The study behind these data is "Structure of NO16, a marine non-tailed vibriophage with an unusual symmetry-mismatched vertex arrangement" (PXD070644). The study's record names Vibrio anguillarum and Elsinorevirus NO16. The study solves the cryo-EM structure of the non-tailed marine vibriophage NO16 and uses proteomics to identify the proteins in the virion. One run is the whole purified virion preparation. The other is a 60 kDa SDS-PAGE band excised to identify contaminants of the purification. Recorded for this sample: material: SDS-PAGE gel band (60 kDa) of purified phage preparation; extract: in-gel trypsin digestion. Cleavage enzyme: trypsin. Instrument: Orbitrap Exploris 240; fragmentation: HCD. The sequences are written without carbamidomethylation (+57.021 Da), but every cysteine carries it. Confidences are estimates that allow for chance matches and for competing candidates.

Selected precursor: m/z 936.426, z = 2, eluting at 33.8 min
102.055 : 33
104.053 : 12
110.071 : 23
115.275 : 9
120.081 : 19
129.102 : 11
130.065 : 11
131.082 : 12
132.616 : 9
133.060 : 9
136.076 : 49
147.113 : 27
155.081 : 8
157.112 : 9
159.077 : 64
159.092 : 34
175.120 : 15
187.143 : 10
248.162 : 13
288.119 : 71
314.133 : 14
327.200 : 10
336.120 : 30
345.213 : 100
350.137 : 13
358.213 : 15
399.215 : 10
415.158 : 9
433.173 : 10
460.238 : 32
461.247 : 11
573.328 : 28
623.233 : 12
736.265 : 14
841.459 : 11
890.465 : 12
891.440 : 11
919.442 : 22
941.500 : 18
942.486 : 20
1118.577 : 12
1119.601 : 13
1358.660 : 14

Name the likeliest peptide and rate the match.
TGEYGDMIDM[Oxidation]GILDPTK, probability 0.99

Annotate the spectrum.
y1 147.113
y2 248.162
y3 345.213
y4 460.238
y5 573.328
y8 890.465
y10 1118.577
b2 159.077
b3 288.119
b6 623.233
y1-H2O 129.102
y3-H2O 327.200
y9-CH4SO 941.500
b4-H2O 433.173
b7-H2O 736.265
a2 131.082
int(DPT) 314.133
int(YGD) 336.120
int(GEY) 350.137
E immonium 102.055
M immonium 104.053
Y immonium 136.076

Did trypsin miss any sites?
Missed sites: 0.

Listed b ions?
b2, b3 and b6.

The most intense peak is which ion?
The peak at m/z 345.213 belongs to y3, i.e. the last 3 residues (PTK), charge 1+.

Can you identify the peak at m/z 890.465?
The peak at m/z 890.465 comes from y8, that is, the last 8 residues (MGILDPTK), charge 1+.